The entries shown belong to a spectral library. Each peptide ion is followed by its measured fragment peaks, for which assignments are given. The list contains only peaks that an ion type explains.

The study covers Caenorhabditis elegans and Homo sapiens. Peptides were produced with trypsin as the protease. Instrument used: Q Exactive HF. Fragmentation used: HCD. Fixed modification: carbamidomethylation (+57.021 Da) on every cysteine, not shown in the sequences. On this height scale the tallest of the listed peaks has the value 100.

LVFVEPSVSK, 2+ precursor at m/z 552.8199
(84.045; 10) [immonium E-H2O]  (84.081; 20) [immonium K-NH3]  (86.097; 100) [immonium L/I]  (102.055; 10) [immonium E]
(120.081; 62) [immonium F]  (129.103; 24) [y1-H2O]  (130.086; 18) [y1-NH3]  (147.113; 27) [y1]
(169.097; 4) [int. SV-H2O]  (185.092; 6) [int. PS]  (185.165; 48) [a2]  (187.109; 5) [int. SV]
(199.108; 6) [int. EP-CO]  (201.124; 36) [int. VE-CO]  (213.160; 21) [b2]  (219.149; 15) [int. VF-CO]
(227.102; 4) [int. EP]  (229.117; 8) [int. VE]  (234.145; 8) [y2]  (247.143; 9) [int. VF]
(266.150; 6) [int. PSV-H2O]  (284.161; 4) [int. PSV]  (517.299; 24) [y5]  (628.331; 8) [y6-H2O]
(646.348; 7) [y6]  (745.407; 6) [y7]  (892.480; 11) [y8]
Probability: 99%

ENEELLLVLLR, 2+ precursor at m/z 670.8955
(102.055; 34) [a1]  (175.119; 52) [y1]  (199.180; 10) [int. LL-CO]  (215.140; 6) [int. EL-CO]
(216.097; 10) [a2]  (226.082; 41) [b2-H2O]  (227.066; 10) [b2-NH3]  (227.176; 12) [int. LL]
(241.081; 17) [int. EE-H2O]  (243.133; 6) [int. EL]  (244.092; 29) [b2]  (259.092; 23) [int. EE]
(271.176; 10) [y2-NH3]  (288.203; 14) [y2]  (326.241; 9) [int. LLV]  (355.123; 41) [b3-H2O]
(356.109; 12) [b3-NH3]  (372.176; 8) [int. EEL]  (373.135; 19) [b3]  (384.261; 6) [y3-NH3]
(401.288; 41) [y3]  (439.325; 7) [int. LLLV]  (484.168; 34) [b4-H2O]  (485.155; 12) [b4-NH3]
(500.355; 54) [y4]  (502.180; 8) [b4]  (597.253; 10) [b5-H2O]  (598.242; 7) [b5-NH3]
(613.439; 88) [y5]  (726.525; 100) [y6]  (839.609; 67) [y7]  (968.657; 29) [y8]
(1097.699; 25) [y9]
Probability: 99%

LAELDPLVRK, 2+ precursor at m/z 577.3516
(84.045; 8) [immonium E-H2O]  (84.081; 43) [immonium K-NH3]  (86.097; 100) [immonium L/I]  (101.108; 6) [immonium K]
(102.055; 10) [immonium E]  (129.102; 24) [y1-H2O]  (130.087; 12) [y1-NH3]  (147.113; 20) [y1]
(157.134; 32) [a2]  (185.129; 43) [b2]  (306.713; 14) [y5^2]  (314.171; 24) [b3]
(326.172; 5) [int. LDP]  (429.198; 4) [int. AELD]  (476.289; 5) [y8-H2O^2]  (612.420; 70) [y5]
(727.449; 12) [y6]  (840.530; 8) [y7]  (969.574; 9) [y8]
Probability: 99%

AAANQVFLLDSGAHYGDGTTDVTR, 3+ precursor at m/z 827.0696
(175.119; 38) [y1]  (186.087; 33) [int. AN]  (200.140; 15) [int. QV-CO]  (214.119; 26) [b3]
(228.134; 18) [int. QV]  (229.118; 14) [int. LD]  (233.165; 19) [int. FL-CO]  (243.110; 46) [int. NQ]
(247.144; 21) [int. VF]  (261.159; 22) [int. FL]  (314.146; 30) [int. ANQ]  (328.162; 26) [b4]
(342.174; 16) [int. NQV]  (375.237; 44) [y3]  (456.219; 34) [b5]  (611.278; 49) [y11^2]
(718.822; 69) [y14^2]  (749.380; 67) [y7]  (776.334; 41) [y15^2]  (823.880; 15) [y16-H2O^2]
(832.878; 61) [y16^2]  (889.419; 48) [y17^2]  (921.427; 81) [y9]  (953.942; 14) [y18-H2O^2]
(962.954; 100) [y18^2]  (1012.488; 50) [y19^2]  (1068.003; 21) [y20-NH3^2]  (1084.490; 73) [y10]
(1221.548; 43) [y11]  (1349.604; 18) [y13]  (1436.638; 21) [y14]  (1664.735; 16) [y16]
Probability: 99%

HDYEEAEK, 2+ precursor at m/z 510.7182
(84.045; 12) [immonium E-H2O]  (84.081; 27) [immonium K-NH3]  (88.040; 4) [immonium D]  (102.055; 23) [immonium E]
(110.072; 100) [immonium H]  (129.103; 47) [y1-H2O]  (130.087; 32) [y1-NH3]  (136.076; 7) [immonium Y]
(147.113; 52) [y1]  (173.092; 4) [int. EA-CO]  (201.086; 8) [int. EA]  (251.103; 20) [int. DY-CO]
(253.093; 33) [b2]  (258.145; 15) [y2-H2O]  (276.155; 7) [y2]  (279.098; 4) [int. DY]
(293.113; 4) [int. YE]  (347.193; 10) [y3]  (398.145; 7) [b3-H2O]  (408.141; 4) [int. DYE]
(416.155; 8) [b3]  (476.238; 4) [y4]  (545.198; 9) [b4]  (674.240; 13) [b5]
(717.286; 3) [a6]  (745.282; 9) [b6]  (768.343; 6) [y6]  (883.366; 10) [y7]
Probability: 99%